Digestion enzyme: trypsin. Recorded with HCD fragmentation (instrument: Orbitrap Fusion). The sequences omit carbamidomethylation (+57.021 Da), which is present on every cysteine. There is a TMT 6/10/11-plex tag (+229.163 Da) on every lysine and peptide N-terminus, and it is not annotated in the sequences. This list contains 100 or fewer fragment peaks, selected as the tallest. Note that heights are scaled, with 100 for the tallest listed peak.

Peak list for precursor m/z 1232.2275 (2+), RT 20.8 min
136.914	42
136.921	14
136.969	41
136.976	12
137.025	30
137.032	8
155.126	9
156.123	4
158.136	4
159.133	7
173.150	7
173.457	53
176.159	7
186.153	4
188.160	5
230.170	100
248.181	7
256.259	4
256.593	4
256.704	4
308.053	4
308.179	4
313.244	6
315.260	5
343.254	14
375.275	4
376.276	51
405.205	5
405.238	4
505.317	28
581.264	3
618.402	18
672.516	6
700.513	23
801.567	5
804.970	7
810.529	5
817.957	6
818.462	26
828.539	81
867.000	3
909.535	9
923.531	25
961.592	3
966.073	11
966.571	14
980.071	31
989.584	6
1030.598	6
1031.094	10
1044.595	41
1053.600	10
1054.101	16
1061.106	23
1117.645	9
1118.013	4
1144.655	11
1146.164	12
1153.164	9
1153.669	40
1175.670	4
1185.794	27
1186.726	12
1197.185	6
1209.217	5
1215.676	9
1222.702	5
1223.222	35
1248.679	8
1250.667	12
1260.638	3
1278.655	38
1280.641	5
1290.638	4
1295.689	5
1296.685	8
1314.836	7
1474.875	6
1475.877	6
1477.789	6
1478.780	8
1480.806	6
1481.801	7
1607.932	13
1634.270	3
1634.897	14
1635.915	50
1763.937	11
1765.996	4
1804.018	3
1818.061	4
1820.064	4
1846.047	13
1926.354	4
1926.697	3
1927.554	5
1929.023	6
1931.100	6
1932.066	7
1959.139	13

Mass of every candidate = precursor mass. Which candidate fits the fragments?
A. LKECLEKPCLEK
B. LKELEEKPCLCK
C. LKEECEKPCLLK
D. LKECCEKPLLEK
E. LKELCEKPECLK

Answer: D
Compare the matched b and y ions: 16 for A, 8 for B, 8 for C, 22 for D and 8 for E.

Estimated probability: 99%
Peak annotations:
230.170  whole tag
315.260  a1
343.254  b1
376.276  y1
505.317  y2
618.402  y3
672.516  a2
700.513  b2
801.567  a3
810.529  y5-H2O
817.957  y9++
818.462  b7++
828.539  y5
923.531  b9++
961.592  a4
980.071  b10++
989.584  b4
1044.595  b11++
1061.106  y11++
1185.794  y6
1223.222  prec-H2O++
1250.667  a6
1260.638  b6-H2O
1278.655  b6
1314.836  y7
1474.875  y8
1475.877  y8 iso1
1634.897  y9
1635.915  b7
1763.937  y10
1818.061  a9
1846.047  b9
1959.139  b10